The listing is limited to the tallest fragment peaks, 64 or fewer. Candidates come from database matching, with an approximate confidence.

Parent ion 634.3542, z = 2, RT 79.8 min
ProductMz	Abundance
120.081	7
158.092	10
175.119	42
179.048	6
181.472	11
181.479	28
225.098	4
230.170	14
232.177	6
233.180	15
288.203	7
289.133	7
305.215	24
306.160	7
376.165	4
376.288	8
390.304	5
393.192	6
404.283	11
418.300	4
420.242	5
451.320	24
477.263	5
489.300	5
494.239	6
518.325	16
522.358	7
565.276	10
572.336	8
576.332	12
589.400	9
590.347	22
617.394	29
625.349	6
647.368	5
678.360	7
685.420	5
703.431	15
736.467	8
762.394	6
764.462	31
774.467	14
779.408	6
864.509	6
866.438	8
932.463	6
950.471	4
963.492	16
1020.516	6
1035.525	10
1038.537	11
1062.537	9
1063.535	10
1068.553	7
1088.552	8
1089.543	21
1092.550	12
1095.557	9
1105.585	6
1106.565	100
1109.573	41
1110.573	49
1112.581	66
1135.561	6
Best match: (tmtpro)-PSTIATSMR - 99%
PTMs: a TMTpro tag on the N-terminus | Chemical formula: C47[13C]7H95N13[15N]2O17S | Mass error: +0.9 ppm | Bond coverage: 8 of 8 | Observed mass: 1266.694 Da
Peak labels:
175.12  y1
305.22  cleaved tag
590.35  b3
703.43  b4
774.47  b5
158.09  y1-NH3
565.28  y5
866.44  y8
572.34  b3-H2O
306.16  y2
678.36  y6
289.13  y2-NH3
779.41  y7
625.35  prec-H2O(2+)
393.19  y3
494.24  y4
685.42  b4-H2O
489.30  b2
376.17  y3-NH3

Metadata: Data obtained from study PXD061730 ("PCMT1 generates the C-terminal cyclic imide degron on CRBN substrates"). The study covers Homo sapiens and Mus musculus. Recorded for this sample: run type: fraction series; material: hippocampus; tmt channels: wild type and Crbn knockout mice (4 each); fraction: 14. Peptides were generated by digestion with trypsin. MS instrument: Orbitrap Eclipse | fragmentation: HCD.